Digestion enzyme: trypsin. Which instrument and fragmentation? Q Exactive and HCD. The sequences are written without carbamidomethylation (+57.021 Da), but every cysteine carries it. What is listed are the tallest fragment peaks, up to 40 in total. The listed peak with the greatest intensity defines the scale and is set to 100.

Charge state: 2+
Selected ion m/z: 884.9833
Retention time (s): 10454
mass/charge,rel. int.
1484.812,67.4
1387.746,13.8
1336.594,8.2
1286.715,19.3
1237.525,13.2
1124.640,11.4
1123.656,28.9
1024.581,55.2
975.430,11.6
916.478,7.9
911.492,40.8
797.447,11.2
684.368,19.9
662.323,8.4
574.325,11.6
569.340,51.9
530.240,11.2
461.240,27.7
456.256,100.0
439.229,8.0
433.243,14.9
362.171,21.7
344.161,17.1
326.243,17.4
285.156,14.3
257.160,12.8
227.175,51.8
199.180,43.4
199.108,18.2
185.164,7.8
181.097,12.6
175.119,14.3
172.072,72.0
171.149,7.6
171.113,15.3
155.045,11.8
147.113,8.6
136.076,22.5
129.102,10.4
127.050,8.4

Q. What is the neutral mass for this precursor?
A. Applying (m/z − 1.00728) × 2 yields 1767.952 Da.

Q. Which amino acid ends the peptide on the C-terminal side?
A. Arginine (R)

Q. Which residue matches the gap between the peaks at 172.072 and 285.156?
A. A residue mass of 113.084, that of leucine or isoleucine (L/I), matches the observed gap of 113.084.

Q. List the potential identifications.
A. {"GNIPTYVINLDLPPSR": 0.99}

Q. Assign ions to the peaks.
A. 136.08 = Y immonium | 155.05 = b2-NH3 | 171.11 = int(PT-CO) | 172.07 = b2 | 175.12 = y1 | 181.10 = int(PT-H2O) | 199.11 = int(PT) | 257.16 = a3 | 285.16 = b3 | 344.16 = int(PTY-H2O) | 362.17 = int(PTY) | 439.23 = y4-NH3 | 456.26 = y4 | 461.24 = int(PTYV) | 569.34 = y5 | 574.33 = int(PTYVI) | 684.37 = y6 | 797.45 = y7 | 911.49 = y8 | 1024.58 = y9 | 1123.66 = y10 | 1286.72 = y11 | 1387.75 = y12 | 1484.81 = y13